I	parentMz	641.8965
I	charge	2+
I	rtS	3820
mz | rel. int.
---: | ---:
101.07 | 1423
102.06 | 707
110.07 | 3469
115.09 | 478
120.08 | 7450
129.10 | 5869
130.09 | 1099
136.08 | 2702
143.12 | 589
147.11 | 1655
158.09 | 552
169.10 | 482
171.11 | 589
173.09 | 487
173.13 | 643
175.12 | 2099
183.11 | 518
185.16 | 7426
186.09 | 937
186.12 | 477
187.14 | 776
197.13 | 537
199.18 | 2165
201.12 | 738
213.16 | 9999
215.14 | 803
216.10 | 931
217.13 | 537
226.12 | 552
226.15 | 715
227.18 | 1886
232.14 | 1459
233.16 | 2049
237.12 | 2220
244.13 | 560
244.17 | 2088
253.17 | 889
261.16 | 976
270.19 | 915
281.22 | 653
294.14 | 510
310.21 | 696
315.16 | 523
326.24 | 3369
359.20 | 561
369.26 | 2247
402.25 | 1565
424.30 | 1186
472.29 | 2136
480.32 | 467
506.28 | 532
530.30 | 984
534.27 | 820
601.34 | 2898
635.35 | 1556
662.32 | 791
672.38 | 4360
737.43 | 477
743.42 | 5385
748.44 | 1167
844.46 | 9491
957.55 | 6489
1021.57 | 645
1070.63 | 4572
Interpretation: VIILTAAAQGIGR
Chance of being right: 0.99
Molecular formula: C57H103N17O16 | Monoisotopic mass: 1281.7769 Da | Precursor mass error: +1.2 ppm | Matched intensity: 58% | Backbone bonds with an ion: 10 of 12 | Order not shown by the fragments: V1-I2, G10-I11
Fragment annotation:
y1: 175.12
y2: 232.14
y4: 402.25
y5: 530.30
y6: 601.34
y7: 672.38
y8: 743.42
y9: 844.46
y10: 957.55
y11: 1070.63
b2: 213.16
b3: 326.24
y1-NH3: 158.09
a2: 185.16
int GI-CO: 143.12
int GI: 171.11
int TA: 173.09
int QG: 186.09
int LT-CO: 187.14
int LT-H2O: 197.13
int II-CO: 199.18
int LT: 215.14
int TAA-H2O: 226.12
int II: 227.18
int TAA: 244.13
int TAAA: 315.16
immonium Q: 101.07

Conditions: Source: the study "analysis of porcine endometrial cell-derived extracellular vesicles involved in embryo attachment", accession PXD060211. The biological material was derived from Sus scrofa domesticus. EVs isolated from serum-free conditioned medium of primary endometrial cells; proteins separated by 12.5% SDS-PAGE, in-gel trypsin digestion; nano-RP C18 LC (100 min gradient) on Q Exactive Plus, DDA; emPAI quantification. Experimental condition: strain: primary endometrial cells; material: extracellular vesicles from cell culture medium; medium: DMEM without fetal bovine serum. The digesting enzyme was trypsin.